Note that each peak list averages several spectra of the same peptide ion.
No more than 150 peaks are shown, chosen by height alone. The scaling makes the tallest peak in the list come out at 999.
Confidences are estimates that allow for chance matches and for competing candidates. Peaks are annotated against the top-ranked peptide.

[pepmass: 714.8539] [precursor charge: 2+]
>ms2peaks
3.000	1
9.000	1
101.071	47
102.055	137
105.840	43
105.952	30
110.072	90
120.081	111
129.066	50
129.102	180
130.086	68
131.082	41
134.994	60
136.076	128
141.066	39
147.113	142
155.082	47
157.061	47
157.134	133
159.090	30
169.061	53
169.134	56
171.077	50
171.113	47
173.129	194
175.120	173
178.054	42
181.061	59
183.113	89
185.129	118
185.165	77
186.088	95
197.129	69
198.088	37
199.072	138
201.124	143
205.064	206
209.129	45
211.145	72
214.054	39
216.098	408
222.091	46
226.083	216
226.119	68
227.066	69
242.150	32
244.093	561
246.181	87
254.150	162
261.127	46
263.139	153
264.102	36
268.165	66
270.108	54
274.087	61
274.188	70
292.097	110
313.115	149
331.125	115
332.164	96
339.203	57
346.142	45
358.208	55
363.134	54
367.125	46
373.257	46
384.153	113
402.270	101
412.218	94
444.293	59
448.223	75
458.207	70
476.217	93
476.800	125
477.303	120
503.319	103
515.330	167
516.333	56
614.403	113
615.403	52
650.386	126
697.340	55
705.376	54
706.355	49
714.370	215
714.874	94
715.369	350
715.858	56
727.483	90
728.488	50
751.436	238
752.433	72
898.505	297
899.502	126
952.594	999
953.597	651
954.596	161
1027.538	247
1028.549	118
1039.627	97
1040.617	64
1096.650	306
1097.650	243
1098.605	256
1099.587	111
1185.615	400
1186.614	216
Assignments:
  147.113 y1
  246.181 y2
  402.270 y4
  503.319 y5
  650.386 y6
  751.436 y7
  898.505 y8
  1027.538 y9
  1185.615 y11
  244.093 b2
  331.125 b3
  129.102 y1-H2O
  130.086 y1-NH3
  226.083 b2-H2O
  227.066 b2-NH3
  313.115 b3-H2O
  384.153 b4-H2O
  216.098 a2
  102.055 imm(E)
  120.081 imm(F)
  752.433 y7 isotope
  899.502 y8 isotope
  1028.549 y9 isotope
  1186.614 y11 isotope
Plausible peptides:
- NESAEFTFTGVVK, 0.99
Chemical formula: C64H97N15O22; Matched intensity: 33%

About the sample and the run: The sample was obtained from Escherichia coli. MS2 fragmentation method: HCD.